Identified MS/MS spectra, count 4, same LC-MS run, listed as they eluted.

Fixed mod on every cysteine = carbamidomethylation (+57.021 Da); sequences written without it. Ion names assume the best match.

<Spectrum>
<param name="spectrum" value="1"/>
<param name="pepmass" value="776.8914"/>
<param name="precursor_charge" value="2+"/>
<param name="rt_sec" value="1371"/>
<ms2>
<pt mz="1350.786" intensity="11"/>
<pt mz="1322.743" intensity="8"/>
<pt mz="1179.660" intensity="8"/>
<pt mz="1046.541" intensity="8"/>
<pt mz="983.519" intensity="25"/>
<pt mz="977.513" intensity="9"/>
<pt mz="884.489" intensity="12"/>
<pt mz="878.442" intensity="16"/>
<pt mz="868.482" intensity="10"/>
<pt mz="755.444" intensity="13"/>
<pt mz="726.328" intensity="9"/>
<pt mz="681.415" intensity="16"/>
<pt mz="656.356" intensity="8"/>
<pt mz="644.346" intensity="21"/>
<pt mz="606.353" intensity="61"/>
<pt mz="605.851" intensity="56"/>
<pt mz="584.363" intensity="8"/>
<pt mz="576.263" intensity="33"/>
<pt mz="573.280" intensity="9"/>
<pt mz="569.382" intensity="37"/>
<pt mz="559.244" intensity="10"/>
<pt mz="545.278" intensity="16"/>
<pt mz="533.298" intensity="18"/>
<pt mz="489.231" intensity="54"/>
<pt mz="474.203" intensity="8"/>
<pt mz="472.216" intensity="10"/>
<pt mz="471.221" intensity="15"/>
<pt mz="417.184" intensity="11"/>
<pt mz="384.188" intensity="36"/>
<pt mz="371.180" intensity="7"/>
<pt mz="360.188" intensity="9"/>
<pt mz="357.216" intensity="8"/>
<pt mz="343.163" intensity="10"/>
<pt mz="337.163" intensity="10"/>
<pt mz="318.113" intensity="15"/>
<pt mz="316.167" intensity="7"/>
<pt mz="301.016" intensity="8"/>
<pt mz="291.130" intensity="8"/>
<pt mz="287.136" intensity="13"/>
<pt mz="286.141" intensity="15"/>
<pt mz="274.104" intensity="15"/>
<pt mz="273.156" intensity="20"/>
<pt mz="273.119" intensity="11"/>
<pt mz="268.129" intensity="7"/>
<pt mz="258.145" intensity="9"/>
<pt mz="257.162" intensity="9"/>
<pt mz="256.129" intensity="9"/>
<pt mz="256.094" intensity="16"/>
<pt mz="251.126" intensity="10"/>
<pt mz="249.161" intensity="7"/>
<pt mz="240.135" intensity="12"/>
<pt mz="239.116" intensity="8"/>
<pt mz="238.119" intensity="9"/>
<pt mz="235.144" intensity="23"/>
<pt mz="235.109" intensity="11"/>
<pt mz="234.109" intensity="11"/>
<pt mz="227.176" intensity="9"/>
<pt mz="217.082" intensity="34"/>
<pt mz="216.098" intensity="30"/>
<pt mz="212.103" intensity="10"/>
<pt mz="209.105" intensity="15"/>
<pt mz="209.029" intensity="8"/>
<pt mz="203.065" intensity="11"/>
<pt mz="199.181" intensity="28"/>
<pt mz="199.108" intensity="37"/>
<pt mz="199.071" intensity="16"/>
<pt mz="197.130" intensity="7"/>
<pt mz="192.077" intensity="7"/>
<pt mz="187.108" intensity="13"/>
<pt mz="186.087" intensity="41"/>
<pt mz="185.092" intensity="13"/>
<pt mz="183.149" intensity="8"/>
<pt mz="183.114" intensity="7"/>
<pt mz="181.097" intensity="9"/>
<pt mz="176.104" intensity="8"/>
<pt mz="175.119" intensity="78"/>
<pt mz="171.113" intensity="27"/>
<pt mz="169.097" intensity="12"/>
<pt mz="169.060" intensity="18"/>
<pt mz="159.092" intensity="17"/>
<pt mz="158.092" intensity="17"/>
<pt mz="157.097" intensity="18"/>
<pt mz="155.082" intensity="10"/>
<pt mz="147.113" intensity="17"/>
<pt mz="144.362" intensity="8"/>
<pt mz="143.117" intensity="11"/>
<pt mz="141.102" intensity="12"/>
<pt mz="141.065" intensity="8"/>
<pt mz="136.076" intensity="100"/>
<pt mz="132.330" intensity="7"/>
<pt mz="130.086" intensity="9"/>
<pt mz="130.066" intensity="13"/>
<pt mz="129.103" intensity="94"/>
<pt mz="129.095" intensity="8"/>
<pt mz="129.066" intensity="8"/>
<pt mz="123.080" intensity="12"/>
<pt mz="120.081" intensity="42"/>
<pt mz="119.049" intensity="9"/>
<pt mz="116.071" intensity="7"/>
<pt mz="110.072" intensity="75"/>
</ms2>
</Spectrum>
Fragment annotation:
234.109  y2 +QS
291.130  y3 +G
489.231  y5 +PT
576.263  y6 +S
357.216  b3 +VKE
545.278  b5 +GM
644.346  b6 +V
878.442  b8 +FS
977.513  b9 +V
216.098  y2-H2O
217.082  y2-NH3
273.119  y3-H2O
274.104  y3-NH3
471.221  y5-H2O
559.244  y6-NH3
1046.541  b10-H2O
120.081  imm(F)
Possible sequences:
* VKEGMVFSVSPTGQS	0.99
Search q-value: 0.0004
Taxon: Nitrospira moscoviensis

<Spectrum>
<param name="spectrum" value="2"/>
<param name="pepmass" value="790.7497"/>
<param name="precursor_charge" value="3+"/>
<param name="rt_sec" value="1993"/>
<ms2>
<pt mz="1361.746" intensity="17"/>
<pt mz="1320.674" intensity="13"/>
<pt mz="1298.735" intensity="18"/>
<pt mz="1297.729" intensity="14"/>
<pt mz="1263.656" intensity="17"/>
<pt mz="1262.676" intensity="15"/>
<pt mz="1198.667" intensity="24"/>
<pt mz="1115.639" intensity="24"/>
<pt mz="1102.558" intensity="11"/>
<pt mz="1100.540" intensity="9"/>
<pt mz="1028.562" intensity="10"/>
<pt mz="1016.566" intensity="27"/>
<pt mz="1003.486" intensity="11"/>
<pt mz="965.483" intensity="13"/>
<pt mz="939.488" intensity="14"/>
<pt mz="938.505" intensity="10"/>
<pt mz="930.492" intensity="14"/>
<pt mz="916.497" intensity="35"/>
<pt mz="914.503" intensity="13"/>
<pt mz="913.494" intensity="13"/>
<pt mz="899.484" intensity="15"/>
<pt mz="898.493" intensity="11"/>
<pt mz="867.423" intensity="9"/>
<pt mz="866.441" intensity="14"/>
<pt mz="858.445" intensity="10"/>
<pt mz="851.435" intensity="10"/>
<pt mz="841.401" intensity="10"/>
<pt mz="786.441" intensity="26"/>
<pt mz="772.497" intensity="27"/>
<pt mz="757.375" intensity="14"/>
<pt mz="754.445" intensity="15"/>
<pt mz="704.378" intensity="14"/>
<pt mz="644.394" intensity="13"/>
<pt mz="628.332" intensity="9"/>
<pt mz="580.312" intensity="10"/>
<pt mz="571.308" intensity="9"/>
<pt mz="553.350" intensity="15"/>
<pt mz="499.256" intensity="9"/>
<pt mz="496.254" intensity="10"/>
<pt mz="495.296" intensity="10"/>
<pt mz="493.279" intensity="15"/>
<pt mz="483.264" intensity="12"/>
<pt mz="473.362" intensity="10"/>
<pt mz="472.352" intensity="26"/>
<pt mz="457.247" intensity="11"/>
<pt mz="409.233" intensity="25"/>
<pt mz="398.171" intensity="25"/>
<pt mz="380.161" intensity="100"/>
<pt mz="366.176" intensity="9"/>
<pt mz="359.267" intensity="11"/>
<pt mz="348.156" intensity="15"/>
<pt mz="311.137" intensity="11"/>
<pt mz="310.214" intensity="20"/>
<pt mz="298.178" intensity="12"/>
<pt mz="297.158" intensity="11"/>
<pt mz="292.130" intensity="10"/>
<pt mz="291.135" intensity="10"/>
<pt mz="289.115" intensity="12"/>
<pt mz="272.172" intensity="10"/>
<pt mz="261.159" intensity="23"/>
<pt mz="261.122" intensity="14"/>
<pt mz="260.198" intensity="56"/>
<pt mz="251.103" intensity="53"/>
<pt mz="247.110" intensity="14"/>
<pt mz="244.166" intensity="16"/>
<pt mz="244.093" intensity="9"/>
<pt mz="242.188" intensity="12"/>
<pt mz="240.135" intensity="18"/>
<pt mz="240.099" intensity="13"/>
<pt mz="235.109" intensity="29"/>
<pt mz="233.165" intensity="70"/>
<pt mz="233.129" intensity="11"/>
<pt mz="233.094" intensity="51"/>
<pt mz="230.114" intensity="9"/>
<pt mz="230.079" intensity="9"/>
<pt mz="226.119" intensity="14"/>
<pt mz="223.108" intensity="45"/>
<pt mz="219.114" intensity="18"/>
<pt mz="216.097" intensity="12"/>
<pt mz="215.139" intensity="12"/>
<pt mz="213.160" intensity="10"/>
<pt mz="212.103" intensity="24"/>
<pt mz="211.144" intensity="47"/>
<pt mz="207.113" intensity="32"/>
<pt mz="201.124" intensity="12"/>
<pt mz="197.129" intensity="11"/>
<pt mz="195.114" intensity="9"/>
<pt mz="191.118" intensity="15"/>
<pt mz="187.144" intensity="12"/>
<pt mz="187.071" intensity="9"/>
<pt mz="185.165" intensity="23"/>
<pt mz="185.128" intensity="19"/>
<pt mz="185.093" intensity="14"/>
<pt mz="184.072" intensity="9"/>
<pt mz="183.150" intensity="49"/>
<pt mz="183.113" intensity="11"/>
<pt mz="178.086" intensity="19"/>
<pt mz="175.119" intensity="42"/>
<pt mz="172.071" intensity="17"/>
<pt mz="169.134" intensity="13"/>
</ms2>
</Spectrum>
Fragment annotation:
260.198  y2 +IK
359.267  y3 +V
472.352  y4 +L
644.394  y6 +GD
772.497  y7 +K
1016.566  y9 +ED
1115.639  y10 +V
1262.676  y11 +M[Oxidation]
1361.746  y12 +V
786.441  y14^2 +PI
930.492  y18^2
251.103  b2 +YS
398.171  b3 +F
242.188  y2-H2O
1198.667  y11-CH4SO
754.445  y14-CH4SO^2
898.493  y18-CH4SO^2
233.094  b2-H2O
380.161  b3-H2O
223.108  a2
289.115  GSGS internal
298.178  SPI internal
310.214  PIV internal
457.247  PIVM[Oxidation] internal
Possible sequences:
* YSFLGSGSPIVM[Oxidation]VEDKGDLVIK	0.99
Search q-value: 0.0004
Taxon: Nitrospira moscoviensis

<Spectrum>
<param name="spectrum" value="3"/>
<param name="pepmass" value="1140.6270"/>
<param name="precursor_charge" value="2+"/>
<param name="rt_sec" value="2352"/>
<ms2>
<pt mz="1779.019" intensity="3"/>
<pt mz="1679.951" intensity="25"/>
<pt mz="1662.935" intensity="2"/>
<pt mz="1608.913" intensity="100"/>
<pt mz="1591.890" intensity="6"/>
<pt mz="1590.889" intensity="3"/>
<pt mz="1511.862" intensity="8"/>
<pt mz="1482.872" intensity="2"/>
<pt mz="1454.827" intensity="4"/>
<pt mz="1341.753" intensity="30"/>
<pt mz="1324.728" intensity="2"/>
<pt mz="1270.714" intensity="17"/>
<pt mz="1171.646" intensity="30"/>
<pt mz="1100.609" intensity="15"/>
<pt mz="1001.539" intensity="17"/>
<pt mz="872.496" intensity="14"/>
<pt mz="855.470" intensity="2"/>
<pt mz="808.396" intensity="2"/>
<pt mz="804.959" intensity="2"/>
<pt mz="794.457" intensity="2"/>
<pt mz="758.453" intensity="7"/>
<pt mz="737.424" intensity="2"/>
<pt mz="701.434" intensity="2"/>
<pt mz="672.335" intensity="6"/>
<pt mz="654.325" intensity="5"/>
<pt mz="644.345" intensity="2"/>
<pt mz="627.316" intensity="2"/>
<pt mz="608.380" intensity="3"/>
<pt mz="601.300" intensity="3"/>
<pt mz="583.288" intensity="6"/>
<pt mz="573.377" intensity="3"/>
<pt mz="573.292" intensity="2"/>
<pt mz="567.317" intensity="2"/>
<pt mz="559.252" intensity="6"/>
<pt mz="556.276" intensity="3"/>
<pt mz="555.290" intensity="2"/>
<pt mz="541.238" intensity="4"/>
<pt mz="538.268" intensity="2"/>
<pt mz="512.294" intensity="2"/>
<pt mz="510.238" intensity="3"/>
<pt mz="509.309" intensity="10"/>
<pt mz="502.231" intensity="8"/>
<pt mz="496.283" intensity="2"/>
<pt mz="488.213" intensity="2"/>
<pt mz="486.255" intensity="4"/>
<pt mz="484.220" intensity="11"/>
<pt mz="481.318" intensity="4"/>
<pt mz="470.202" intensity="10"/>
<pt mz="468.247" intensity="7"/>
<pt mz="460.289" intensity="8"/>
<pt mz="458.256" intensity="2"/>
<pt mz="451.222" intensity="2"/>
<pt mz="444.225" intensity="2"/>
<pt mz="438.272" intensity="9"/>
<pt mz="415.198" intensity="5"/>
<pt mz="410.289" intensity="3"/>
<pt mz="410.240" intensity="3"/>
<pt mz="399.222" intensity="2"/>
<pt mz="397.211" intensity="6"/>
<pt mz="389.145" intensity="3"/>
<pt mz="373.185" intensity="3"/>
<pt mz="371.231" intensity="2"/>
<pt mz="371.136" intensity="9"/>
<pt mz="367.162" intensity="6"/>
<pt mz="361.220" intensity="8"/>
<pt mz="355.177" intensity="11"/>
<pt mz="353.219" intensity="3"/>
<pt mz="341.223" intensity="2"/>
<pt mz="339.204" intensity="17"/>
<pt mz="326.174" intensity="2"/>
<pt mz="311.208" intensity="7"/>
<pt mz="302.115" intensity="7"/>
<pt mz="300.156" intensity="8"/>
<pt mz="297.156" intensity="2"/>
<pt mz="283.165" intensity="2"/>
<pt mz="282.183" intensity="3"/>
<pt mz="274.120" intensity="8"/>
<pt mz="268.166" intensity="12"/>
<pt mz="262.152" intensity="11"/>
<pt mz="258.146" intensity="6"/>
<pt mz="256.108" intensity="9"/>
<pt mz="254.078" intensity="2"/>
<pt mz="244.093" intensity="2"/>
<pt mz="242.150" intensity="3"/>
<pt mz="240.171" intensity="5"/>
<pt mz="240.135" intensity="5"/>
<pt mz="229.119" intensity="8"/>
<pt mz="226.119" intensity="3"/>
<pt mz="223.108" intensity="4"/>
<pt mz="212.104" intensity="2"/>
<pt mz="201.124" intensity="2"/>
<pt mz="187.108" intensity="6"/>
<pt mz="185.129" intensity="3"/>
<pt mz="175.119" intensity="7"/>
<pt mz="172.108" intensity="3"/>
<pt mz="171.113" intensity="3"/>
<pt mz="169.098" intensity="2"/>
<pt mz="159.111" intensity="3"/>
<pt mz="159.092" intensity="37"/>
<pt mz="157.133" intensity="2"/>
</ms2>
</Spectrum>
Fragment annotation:
175.119  y1 +R
262.152  y2 +S
361.220  y3 +V
460.289  y4 +V
573.377  y5 +I
701.434  y6 +Q
758.453  y7 +G
872.496  y8 +N
1001.539  y9 +E
1100.609  y10 +V
1171.646  y11 +A
1270.714  y12 +V
1341.753  y13 +A
1454.827  y14 +I
1511.862  y15 +G
1608.913  y16 +P
804.959  y16^2
1679.951  y17 +A
1779.019  y18 +V
229.119  b2 +LD
415.198  b3 +W
502.231  b4 +S
601.300  b5 +V
672.335  b6 +A
855.470  y8-NH3
1324.728  y13-NH3
1590.889  y16-H2O
1591.890  y16-NH3
1662.935  y17-NH3
484.220  b4-H2O
583.288  b5-H2O
654.325  b6-H2O
808.396  b8-H2O
201.124  a2
644.345  a6
157.133  IA-CO internal
169.098  AP internal
171.113  VA internal
185.129  IA internal
187.108  SV internal
226.119  APG internal
240.135  SVA-H2O internal
242.150  QI internal
244.093  EN internal
256.108  WS-H2O internal
258.146  SVA internal
268.166  VAP internal
274.120  WS internal
300.156  AVE internal
302.115  DW internal
339.204  APGI internal
355.177  WSV-H2O internal
371.136  DWS-H2O internal
373.185  WSV internal
389.145  DWS internal
399.222  VAVE internal
438.272  PGIAV internal
444.225  WSVA internal
488.213  DWSV internal
509.309  PGIAVA internal
159.092  imm(W)
Possible sequences:
* LDWSVAPGIAVAVENGQIVVSR	0.99
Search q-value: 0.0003
Taxon: Nitrospira moscoviensis

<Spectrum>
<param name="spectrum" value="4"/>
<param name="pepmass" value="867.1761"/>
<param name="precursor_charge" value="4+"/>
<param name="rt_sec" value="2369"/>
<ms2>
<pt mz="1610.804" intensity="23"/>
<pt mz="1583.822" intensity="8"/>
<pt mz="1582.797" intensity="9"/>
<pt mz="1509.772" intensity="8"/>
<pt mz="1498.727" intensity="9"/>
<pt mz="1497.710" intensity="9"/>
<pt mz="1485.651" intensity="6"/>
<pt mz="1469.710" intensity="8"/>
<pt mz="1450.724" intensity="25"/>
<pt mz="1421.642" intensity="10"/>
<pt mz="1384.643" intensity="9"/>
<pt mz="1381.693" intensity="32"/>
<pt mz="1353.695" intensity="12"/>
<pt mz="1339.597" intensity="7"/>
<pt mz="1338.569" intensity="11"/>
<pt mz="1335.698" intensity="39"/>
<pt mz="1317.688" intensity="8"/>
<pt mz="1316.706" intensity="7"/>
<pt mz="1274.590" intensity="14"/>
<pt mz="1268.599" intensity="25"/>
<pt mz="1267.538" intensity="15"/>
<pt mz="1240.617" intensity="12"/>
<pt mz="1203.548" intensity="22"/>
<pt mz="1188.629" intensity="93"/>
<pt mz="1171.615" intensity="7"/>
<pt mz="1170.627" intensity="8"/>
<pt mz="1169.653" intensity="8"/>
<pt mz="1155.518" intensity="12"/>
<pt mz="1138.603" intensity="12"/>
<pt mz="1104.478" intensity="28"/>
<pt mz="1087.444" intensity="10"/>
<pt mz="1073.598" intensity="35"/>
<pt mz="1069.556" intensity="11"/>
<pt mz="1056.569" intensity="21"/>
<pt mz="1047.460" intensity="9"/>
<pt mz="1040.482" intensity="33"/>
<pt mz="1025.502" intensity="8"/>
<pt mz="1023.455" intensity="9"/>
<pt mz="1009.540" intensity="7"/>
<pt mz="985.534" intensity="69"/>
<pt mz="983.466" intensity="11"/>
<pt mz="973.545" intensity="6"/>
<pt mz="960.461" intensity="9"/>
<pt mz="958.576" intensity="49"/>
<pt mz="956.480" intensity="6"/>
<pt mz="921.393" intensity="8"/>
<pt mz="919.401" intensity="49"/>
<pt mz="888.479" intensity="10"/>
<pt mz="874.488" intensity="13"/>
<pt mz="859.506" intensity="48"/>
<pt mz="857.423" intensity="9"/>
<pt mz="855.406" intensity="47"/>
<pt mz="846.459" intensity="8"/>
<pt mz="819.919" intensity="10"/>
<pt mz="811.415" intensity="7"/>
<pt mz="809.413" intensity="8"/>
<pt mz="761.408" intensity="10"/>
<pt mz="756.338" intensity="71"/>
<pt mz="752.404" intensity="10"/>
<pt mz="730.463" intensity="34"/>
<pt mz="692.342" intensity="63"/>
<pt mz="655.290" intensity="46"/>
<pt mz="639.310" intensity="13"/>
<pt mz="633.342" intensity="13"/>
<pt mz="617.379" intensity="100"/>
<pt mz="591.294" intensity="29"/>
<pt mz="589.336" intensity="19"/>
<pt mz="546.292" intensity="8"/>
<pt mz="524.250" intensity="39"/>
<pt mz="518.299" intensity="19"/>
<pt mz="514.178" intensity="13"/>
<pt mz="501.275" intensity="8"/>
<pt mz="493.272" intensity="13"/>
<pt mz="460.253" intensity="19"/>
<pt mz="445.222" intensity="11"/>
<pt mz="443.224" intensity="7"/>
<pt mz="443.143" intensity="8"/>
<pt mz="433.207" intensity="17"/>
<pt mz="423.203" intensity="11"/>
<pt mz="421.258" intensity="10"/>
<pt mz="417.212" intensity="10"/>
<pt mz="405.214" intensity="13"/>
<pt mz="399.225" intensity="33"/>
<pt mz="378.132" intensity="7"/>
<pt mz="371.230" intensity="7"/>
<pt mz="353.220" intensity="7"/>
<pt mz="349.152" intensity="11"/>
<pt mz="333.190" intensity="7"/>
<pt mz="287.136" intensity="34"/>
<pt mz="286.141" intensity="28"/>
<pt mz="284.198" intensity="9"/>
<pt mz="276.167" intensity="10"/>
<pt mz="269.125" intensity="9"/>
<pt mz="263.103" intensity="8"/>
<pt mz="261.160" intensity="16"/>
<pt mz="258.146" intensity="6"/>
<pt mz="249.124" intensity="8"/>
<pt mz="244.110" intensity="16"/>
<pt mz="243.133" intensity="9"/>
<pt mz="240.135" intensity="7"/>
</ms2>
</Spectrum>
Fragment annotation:
276.167  y2 +TR
423.203  y3 +M[Oxidation]
524.250  y4 +T
655.290  y5 +M
756.338  y6 +T
919.401  y7 +Y
1047.460  y8 +Q
1104.478  y9 +G
1267.538  y10 +Y
1338.569  y11 +A
1485.651  y12 +F
287.136  b3 +TQG
1497.710  b12
1610.804  b13 +I
460.253  y4-CH4SO
591.294  y5-CH4SO
692.342  y6-CH4SO
855.406  y7-CH4SO
983.466  y8-CH4SO
1040.482  y9-CH4SO
1087.444  y9-NH3
1203.548  y10-CH4SO
1274.590  y11-CH4SO
269.125  b3-H2O
1469.710  a12
1582.797  a13
349.152  YGQ internal
353.220  IKE-H2O internal
371.230  IKE internal
405.214  YQI internal
518.299  YQII internal
Possible sequences:
* TQGWETSFRYQIIKELFAYGQYTMTM[Oxidation]TR	0.99
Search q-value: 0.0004
Taxon: Nitrospira moscoviensis
Another precursor seems to contribute: IGLDFNDVEIPVFVR, 2+, precursor 866.97. Ions: b3 284.198, b4 399.225, y3 421.258, b5 546.292, y5 617.379, y6 730.463, y7 859.506, y8 958.576, y9 1073.598

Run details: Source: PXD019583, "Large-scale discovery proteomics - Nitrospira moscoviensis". The sample originates from Nitrospira moscoviensis. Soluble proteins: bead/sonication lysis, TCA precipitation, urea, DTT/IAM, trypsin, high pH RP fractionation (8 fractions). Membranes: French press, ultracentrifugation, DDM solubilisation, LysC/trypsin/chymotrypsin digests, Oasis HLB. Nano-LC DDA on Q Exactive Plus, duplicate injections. Conditions of this sample: strain: M-1; genome: NZ_CP011801.1; material: cells; medium: NOB mineral salts medium with nitrite; setting: membrane bioreactor, steady state; extract: membrane protein fraction (DDM solubilised). Digestion was done with trypsin.